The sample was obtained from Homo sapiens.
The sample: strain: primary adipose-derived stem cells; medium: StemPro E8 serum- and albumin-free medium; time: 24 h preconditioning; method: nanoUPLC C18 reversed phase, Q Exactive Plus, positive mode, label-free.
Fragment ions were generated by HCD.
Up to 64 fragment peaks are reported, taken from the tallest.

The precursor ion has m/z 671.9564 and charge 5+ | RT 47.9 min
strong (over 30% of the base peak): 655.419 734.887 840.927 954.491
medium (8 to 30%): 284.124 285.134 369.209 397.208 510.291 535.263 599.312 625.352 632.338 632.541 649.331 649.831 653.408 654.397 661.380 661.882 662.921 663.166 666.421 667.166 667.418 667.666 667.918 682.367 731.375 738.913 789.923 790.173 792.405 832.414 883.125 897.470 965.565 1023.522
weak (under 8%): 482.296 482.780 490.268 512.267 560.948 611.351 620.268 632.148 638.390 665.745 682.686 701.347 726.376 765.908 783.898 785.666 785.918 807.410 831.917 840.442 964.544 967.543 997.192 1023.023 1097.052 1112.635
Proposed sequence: AQPADLLKVLDFHNLPDGITKTTGFC[Carbamidomethyl]ATRR
Confidence: highly likely
Close rivals: none in contention
Modified residues: carbamidomethylation on C26 | Error: -1.5 ppm | Backbone bonds with an ion: 13 of 29 | Organism: Homo sapiens | Precursor neutral mass: 3354.746 Da | Order not fixed by the main ion series: A1-L7, L10-D11, G18-I19, T22-R30
Assignments: {"284.124": "internal PAD", "397.208": "internal PADL", "490.268": "y13+++", "510.291": "internal PADLL", "535.263": "y9++", "560.948": "y15+++", "599.312": "y10++", "638.390": "internal PADLLK", "649.831": "y11++", "726.376": "y13-NH3++", "731.375": "y19+++", "734.887": "y13++", "783.898": "y14-NH3++", "792.405": "y14++", "807.410": "y21+++", "831.917": "y15-H2O++", "832.414": "y15-NH3++", "840.442": "y22+++", "840.927": "y15++", "883.125": "y23+++", "897.470": "y16++", "954.491": "y17++", "1023.023": "y18++", "1023.522": "y18++ isotope"}